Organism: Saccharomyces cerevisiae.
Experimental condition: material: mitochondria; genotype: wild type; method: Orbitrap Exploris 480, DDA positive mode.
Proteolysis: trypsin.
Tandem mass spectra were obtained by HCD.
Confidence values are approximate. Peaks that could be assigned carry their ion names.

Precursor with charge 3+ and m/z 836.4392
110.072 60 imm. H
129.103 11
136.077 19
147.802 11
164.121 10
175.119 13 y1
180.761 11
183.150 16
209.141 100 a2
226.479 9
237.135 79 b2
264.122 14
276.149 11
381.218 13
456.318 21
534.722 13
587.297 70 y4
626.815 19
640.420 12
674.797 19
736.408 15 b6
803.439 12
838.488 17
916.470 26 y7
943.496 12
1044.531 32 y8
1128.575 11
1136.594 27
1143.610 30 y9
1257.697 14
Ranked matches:
* HVWSIINDANTLVQNSKPWER	0.90
Modified residues: none
Precursor error: +9.6 ppm
Explained intensity: 59%
Bonds covered: 7 of 20
From protein: Methionine--tRNA ligase, mitochondrial (MSM1, P22438)
Neutral mass: 2506.296 Da
Residues the ladder does not order: H1-V2, W3-I6, N7-L12, N15-K17, P18-E20